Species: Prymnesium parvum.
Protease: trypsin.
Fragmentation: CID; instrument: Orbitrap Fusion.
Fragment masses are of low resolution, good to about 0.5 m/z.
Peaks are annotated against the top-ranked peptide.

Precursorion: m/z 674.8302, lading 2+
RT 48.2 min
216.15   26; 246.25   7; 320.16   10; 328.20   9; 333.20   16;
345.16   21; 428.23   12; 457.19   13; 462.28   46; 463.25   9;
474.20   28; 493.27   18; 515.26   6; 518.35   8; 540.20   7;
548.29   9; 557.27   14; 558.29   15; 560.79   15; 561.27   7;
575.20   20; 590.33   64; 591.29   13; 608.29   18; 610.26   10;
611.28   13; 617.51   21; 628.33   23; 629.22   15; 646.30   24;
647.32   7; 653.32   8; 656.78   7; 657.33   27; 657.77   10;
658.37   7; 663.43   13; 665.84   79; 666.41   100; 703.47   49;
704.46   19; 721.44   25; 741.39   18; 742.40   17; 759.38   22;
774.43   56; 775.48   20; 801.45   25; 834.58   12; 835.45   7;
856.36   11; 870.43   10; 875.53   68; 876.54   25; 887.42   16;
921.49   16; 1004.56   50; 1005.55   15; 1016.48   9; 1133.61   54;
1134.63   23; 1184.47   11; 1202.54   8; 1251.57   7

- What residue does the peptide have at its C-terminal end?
  Lysine, i.e. K.

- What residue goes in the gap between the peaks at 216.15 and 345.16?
  gap=129.01; residue=glutamate (E); residue mass=129.04

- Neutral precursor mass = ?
  1347.646 Da [(m/z − 1.00728) × 2].

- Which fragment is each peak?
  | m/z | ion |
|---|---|
| 246.25 | y(2) |
| 333.20 | y(3) |
| 462.28 | y(4) |
| 590.33 | y(5) |
| 703.47 | y(6) |
| 774.43 | y(7) |
| 875.53 | y(8) |
| 1004.56 | y(9) |
| 1133.61 | y(10) |
| 216.15 | b(2) |
| 345.16 | b(3) |
| 474.20 | b(4) |
| 575.20 | b(5) |
| 646.30 | b(6) |
| 759.38 | b(7) |
| 887.42 | b(8) |
| 1016.48 | b(9) |
| 1202.54 | b(11) |
| 328.20 | b(3)-NH3 |
| 457.19 | b(4)-NH3 |
| 557.27 | b(5)-H2O |
| 628.33 | b(6)-H2O |
| 741.39 | b(7)-H2O |
| 870.43 | b(8)-NH3 |
| 1184.47 | b(11)-H2O |
| 558.29 | b(5)-NH3 or y(10)-H2O++ |
| 665.84 | precursor-H2O++ |
| 463.25 | y(4) 13C |
| 591.29 | y(5) 13C |
| 647.32 | b(6) 13C |
| 704.46 | y(6) 13C |
| 775.48 | y(7) 13C |
| 876.54 | y(8) 13C |
| 1005.55 | y(9) 13C |
| 1134.63 | y(10) 13C |

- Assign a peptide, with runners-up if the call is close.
  TNEETALQESVK
Confidence in the match: 0.99
Close rivals: none close